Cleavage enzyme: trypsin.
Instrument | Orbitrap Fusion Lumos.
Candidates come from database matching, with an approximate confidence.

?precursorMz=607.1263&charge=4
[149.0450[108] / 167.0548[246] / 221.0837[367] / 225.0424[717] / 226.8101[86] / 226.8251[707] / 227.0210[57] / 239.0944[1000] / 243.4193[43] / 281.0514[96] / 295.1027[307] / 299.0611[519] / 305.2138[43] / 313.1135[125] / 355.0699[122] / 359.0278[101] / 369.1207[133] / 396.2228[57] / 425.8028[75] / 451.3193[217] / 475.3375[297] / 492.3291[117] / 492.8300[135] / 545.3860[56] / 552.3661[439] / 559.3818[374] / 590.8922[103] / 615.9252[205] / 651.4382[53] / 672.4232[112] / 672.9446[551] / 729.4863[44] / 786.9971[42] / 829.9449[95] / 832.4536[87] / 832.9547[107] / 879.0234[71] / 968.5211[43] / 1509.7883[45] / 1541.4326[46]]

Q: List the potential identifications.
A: (+304.21)-LK(+304.21)VPAININ(+0.98)DSVTK(+304.21)
Conf.: 0.98

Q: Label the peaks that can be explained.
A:
451.3193  y1 +K(+304.21)
552.3661  y2 +T
651.4382  y3 +V
968.5211  y6 +N(+0.98)DS
425.8028  b2++ +(+304.21)-LK(+304.21)
475.3375  b3++ +V
559.3818  b5++ +PA
615.9252  b6++ +I
672.9446  b7++ +N
729.4863  b8++ +I
786.9971  b9++ +N(+0.98)
879.0234  b11-H2O++
396.2228  int PAIN
305.2138  tag ion

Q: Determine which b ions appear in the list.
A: b2, b3, b5, b6, b7, b8 and b9.

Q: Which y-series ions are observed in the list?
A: y1, y2, y3 and y6.

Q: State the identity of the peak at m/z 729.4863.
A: The signal at m/z 729.4863 is annotated b8++: the first 8 residues (LKVPAINI), charge 2+.